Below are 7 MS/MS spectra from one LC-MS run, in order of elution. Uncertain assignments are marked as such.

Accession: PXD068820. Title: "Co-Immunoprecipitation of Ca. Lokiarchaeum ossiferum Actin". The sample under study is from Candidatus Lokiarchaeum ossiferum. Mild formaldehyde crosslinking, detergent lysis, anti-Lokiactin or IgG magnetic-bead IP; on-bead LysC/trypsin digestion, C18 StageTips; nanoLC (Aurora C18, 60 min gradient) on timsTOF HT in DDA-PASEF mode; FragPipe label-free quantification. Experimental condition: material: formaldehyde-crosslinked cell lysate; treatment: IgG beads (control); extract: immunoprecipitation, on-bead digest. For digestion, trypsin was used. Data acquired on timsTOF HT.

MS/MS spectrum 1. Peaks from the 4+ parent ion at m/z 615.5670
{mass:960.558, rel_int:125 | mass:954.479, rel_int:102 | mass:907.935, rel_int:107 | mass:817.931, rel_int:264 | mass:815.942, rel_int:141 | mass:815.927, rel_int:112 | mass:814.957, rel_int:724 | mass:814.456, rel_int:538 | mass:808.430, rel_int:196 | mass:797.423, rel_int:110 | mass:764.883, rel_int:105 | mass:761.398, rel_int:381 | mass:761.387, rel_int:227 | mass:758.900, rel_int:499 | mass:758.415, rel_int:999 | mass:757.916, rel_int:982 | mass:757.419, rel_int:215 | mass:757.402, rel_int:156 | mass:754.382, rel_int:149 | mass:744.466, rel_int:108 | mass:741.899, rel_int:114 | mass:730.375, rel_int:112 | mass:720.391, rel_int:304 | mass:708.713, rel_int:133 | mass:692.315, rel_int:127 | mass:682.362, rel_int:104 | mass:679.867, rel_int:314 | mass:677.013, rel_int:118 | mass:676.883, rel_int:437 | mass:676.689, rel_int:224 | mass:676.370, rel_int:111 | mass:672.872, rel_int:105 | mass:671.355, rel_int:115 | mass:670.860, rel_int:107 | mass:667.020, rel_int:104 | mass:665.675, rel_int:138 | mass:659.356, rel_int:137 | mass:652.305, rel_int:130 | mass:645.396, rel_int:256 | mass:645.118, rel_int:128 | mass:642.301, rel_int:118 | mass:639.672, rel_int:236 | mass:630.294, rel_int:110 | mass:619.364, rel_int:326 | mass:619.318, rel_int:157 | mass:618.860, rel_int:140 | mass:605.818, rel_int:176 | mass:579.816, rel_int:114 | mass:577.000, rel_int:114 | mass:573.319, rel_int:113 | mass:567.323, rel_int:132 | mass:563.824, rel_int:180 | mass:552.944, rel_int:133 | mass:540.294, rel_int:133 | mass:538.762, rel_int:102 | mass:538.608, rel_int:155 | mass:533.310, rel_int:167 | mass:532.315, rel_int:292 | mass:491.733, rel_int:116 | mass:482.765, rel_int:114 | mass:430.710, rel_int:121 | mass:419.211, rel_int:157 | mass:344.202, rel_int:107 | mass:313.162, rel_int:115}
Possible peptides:
* N[Ammonia-loss]GFIQSLKDDPSQSTNVLGEAKK 0.15
* NGFIQSLKDDPSQSTN[Ammonia-loss]VLGEAKK 0.10
* NGFIQ[Ammonia-loss]SLKDDPSQSTNVLGEAKK 0.05
* NGFIQSLKDDPSQ[Ammonia-loss]STNVLGEAKK 0.05
Precursor neutral mass: 2458.239 Da
Annotation for the first candidate: 532.32 (y5) | 540.29 (y20^4+) | 630.29 (b6) | 639.67 (y18^3+) | 645.40 (y6) | 670.86 (y13-18^2+) | 671.36 (y13-17^2+) | 679.87 (y13^2+) | 682.36 (y19^3+) | 744.47 (y7) | 907.94 (b17^2+)

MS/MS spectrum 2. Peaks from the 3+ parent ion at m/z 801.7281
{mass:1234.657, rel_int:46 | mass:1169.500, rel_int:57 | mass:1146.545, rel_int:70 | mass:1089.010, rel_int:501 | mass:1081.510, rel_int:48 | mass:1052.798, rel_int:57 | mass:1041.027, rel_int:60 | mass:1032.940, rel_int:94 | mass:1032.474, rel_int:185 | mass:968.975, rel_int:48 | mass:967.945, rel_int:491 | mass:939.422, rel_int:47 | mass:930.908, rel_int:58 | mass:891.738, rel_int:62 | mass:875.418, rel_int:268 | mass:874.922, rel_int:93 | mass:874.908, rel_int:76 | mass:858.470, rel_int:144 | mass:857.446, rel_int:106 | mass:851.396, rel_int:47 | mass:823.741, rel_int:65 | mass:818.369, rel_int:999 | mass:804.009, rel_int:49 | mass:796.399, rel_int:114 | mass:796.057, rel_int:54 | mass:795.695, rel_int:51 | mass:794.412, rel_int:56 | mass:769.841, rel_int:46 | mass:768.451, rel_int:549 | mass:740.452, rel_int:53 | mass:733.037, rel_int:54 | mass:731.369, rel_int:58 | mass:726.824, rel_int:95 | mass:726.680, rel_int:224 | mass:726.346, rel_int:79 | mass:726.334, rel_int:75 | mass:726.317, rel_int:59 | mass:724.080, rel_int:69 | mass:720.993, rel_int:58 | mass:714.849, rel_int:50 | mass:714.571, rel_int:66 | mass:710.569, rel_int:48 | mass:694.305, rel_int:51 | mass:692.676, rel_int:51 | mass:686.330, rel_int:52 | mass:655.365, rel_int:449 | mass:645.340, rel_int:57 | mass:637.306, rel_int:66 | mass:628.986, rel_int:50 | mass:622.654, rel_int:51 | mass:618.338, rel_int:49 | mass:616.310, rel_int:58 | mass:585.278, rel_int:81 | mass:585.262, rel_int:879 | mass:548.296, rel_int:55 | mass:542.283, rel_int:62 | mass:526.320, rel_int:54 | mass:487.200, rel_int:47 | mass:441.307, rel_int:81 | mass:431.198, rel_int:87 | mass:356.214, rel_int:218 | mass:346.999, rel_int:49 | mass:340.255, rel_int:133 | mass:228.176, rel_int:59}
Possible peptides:
* IILEGEIPSPANPPN[Deamidated]GC[Carbamidomethyl]SFHPR 0.75
Precursor neutral mass: 2402.162 Da
Annotation: 340.26 (b3) | 526.32 (b5) | 585.26 (y10^2+) | 655.37 (b6) | 726.33 (y13^2+) | 740.45 (a7) | 768.45 (b7) | 769.84 (y14^2+) | 796.06 (precursor-17^3+) | 818.37 (y15^2+) | 874.91 (y16^2+) | 930.91 (y17-17^2+) | 939.42 (y17^2+) | 967.95 (y18^2+) | 1032.47 (y19^2+) | 1089.01 (y20^2+) | 1169.50 (y10) | 1234.66 (b12)

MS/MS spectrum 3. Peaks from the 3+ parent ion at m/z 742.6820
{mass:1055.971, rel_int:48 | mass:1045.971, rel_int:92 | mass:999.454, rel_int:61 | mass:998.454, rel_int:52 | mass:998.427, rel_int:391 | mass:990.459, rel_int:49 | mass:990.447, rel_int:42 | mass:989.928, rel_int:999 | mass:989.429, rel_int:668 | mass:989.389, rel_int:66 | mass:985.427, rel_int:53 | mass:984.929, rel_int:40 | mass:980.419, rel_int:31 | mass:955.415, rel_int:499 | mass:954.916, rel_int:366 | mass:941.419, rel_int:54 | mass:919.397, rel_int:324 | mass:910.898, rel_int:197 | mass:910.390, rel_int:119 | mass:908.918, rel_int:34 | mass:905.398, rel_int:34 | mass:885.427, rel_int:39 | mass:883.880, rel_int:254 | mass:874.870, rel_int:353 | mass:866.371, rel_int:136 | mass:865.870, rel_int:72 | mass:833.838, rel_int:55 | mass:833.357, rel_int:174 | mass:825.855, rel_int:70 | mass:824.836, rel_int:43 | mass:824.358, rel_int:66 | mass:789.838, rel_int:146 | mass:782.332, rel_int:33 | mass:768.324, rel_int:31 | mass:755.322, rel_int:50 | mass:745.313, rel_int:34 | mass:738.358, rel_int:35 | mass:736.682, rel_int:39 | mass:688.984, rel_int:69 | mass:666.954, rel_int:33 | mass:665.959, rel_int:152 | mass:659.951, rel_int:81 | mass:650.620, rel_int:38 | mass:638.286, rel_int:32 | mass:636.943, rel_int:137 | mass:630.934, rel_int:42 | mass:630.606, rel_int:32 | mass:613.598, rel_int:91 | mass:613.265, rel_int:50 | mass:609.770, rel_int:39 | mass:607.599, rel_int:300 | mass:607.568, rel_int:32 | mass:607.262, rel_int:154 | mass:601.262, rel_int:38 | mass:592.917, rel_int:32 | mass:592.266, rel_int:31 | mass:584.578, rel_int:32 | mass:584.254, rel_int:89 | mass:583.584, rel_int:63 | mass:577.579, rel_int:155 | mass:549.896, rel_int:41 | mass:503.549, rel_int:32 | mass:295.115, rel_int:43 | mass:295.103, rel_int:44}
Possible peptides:
* MYFLTAHHC[Carbamidomethyl]GMGTASTAASIV 0.75
Precursor neutral mass: 2225.024 Da
Annotation: 295.12 (b2) | 609.77 (b10^2+) | 736.68 (precursor-18^3+) | 745.31 (b13-18^2+) | 789.84 (b14^2+) | 824.36 (b15-18^2+) | 833.36 (b15^2+) | 874.87 (b16-18^2+) | 883.88 (b16^2+) | 910.39 (b17-18^2+) | 910.90 (b17-18^2+ 13C) | 919.40 (b17^2+) | 954.92 (b18^2+) | 955.42 (b18^2+ 13C) | 989.43 (b19-18^2+) | 989.93 (b19-18^2+ 13C) | 998.43 (b19^2+) | 1045.97 (b20-18^2+)

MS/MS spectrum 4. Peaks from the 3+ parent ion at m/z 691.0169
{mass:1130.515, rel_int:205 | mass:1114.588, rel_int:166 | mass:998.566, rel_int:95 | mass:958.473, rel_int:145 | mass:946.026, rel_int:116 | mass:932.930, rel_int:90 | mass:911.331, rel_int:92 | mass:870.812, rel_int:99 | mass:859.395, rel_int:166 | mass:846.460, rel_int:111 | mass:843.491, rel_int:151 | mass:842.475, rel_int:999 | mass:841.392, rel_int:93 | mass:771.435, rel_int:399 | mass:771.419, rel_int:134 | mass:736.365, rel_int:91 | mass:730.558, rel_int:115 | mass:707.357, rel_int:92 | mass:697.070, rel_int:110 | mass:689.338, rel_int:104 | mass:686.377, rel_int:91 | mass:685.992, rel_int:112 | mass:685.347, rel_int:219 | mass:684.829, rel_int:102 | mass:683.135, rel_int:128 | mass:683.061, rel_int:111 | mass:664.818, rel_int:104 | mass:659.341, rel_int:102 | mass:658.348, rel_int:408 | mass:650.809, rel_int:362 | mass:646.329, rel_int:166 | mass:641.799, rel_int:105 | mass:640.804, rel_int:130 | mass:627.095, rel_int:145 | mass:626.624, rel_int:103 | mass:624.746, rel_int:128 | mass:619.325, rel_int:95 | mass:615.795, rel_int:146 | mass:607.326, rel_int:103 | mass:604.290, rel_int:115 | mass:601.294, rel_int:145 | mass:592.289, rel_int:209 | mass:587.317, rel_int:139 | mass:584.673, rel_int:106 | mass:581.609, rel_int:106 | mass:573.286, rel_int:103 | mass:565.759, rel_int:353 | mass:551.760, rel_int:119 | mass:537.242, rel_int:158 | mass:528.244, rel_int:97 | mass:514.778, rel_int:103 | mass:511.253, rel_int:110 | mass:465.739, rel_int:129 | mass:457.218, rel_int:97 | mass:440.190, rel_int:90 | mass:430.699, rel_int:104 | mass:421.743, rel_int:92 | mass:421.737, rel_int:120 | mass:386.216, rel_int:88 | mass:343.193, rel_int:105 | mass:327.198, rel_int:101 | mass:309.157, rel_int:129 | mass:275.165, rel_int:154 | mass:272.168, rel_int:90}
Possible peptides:
* LGHMWSFVN[Deamidated]GVALANPTQK 0.90
Formula: C94H143N25O26S; Error: -3.3 ppm; Source protein: 1-deoxy-D-xylulose-5-phosphate synthase (NEF87_004248, A0ABY6HWR4); Taxon: Candidatus Lokiarchaeum; Precursor neutral mass: 2070.029 Da
Annotation: 386.22 (y7^2+) | 421.74 (y8^2+) | 528.24 (b9-18^2+) | 537.24 (b9^2+) | 565.76 (b10^2+) | 587.32 (y5) | 641.80 (b12-18^2+) | 650.81 (b12^2+) | 658.35 (y6) | 685.35 (precursor-17^3+) | 707.36 (b13^2+) | 771.44 (y7) | 841.39 (b7-18) | 842.48 (y8) | 859.40 (b7) | 958.47 (b8) | 998.57 (y10) | 1130.52 (b10)

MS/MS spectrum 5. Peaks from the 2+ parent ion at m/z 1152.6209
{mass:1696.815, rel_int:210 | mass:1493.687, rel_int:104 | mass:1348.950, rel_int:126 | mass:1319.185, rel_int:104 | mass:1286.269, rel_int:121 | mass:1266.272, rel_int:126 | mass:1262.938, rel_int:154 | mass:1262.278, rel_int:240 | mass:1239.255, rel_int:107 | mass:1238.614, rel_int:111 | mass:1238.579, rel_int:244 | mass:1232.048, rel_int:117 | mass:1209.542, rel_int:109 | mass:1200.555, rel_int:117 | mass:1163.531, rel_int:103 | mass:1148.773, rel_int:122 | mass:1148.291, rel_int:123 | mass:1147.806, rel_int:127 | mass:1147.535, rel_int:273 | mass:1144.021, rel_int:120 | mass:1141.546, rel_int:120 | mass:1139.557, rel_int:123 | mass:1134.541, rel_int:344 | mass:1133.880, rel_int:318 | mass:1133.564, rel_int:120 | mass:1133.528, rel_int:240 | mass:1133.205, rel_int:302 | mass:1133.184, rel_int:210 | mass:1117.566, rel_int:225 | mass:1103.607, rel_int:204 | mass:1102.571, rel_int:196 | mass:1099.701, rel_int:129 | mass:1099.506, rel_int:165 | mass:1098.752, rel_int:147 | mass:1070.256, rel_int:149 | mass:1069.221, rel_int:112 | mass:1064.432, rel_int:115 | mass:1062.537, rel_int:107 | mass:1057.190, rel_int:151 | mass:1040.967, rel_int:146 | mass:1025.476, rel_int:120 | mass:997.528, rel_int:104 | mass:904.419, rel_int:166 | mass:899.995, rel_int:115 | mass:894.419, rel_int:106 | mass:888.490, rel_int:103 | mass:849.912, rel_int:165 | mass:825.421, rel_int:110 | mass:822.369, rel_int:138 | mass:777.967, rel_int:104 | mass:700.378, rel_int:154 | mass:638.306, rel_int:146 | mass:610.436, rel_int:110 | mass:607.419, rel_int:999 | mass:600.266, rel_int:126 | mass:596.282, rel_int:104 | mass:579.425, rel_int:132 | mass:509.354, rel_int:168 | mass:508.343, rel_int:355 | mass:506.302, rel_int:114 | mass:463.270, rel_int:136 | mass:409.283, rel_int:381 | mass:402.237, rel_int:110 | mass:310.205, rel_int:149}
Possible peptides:
* VPIVVVPSTYC[Carbamidomethyl]QITEDELIK at M+1 0.35
Precursor neutral mass: 2303.227 Da (M+1 peak)
Annotation: 409.28 (b4) | 508.34 (b5) | 579.43 (a6) | 607.42 (b6) | 997.53 (y17^2+) | 1102.57 (y19^2+) | 1696.82 (y14)

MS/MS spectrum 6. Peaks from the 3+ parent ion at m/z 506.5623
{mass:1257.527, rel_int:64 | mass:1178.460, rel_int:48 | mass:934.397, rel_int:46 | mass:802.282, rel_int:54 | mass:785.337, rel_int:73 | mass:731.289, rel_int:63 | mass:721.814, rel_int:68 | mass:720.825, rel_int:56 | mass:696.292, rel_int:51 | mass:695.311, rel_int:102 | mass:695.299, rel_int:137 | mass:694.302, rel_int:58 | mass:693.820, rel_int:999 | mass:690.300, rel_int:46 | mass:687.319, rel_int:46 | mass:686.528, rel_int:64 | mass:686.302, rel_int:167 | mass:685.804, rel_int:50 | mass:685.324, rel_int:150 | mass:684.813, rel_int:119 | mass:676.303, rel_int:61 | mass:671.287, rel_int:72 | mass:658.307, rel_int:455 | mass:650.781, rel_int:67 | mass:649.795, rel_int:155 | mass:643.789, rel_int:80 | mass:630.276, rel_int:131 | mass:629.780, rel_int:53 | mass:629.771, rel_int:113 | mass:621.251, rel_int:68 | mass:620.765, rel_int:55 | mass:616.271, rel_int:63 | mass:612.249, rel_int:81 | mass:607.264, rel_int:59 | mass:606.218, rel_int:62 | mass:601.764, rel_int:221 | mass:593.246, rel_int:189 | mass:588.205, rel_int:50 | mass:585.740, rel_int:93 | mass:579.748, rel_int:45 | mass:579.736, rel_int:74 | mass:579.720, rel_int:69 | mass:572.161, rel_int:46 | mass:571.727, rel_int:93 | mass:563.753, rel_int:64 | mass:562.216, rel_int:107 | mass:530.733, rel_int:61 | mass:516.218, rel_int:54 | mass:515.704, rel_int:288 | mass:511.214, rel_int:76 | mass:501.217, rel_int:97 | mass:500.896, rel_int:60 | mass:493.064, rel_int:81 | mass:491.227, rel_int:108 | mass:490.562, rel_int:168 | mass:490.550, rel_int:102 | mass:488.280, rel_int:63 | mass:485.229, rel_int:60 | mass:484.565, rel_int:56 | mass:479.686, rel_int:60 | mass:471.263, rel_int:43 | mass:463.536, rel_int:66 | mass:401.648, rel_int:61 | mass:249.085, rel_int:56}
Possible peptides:
* MALFWDLDQVNK, carrying a calcium ion in place of two protons (+37.947 Da) at an undetermined site 0.90
Source protein: Glutamate dehydrogenase (NEF87_004432, A0ABY6HZ48); Taxon: Candidatus Lokiarchaeum; Precursor neutral mass: 1516.665 Da
Annotation: 471.26 (y4-17) | 488.28 (y4) | 500.90 (precursor-17^3+) | 593.25 (y9-17^2+) | 601.76 (y9^2+) | 649.80 (y10-17^2+) | 658.31 (y10^2+) | 684.81 (y11-18^2+) | 693.82 (y11^2+) | 802.28 (b6) | 1257.53 (b10)

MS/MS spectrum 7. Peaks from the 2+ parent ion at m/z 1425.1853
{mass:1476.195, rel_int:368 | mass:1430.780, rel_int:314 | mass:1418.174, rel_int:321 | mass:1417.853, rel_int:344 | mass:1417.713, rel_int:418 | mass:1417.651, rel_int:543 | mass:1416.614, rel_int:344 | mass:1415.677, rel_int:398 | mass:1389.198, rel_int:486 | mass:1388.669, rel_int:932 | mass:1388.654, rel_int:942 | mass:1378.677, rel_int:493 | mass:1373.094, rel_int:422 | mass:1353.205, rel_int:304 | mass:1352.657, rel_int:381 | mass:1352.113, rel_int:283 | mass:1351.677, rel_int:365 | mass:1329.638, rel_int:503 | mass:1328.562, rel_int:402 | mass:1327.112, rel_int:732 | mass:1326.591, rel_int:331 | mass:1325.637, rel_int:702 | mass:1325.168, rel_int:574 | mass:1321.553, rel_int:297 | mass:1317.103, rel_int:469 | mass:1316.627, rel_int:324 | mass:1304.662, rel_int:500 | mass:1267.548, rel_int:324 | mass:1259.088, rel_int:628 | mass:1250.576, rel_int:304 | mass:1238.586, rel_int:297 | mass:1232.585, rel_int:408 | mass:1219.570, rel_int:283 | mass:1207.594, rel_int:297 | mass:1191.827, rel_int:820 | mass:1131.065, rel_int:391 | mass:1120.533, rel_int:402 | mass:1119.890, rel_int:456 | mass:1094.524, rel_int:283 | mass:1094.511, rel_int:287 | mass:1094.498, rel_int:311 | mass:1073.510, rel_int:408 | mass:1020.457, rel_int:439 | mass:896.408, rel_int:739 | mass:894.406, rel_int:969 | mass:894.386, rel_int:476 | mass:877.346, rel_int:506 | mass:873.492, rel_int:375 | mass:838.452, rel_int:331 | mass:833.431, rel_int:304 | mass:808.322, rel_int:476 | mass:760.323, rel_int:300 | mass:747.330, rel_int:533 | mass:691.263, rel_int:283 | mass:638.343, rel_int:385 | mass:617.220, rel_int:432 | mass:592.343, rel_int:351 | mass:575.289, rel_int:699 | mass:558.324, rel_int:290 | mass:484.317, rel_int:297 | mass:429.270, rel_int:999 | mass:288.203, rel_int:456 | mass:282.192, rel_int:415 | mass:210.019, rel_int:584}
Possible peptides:
* VVPNFIN[Deamidated]QC[Carbamidomethyl]LNDEPITVFGDGNQTR at M+1 0.40
* VVPN[Deamidated]FINQC[Carbamidomethyl]LNDEPITVFGDGNQTR at M+1 0.35
* VVPNFINQ[Deamidated]C[Carbamidomethyl]LNDEPITVFGDGNQTR at M+1 0.05
Precursor neutral mass: 2848.356 Da (M+1 peak)
Annotation for the first candidate: 575.29 (y5) | 747.33 (y7) | 894.41 (y8) | 1073.51 (b9) | 1094.52 (y10) | 1207.59 (y11) | 1304.66 (y12) | 1317.10 (y23-17^2+) | 1415.68 (b12)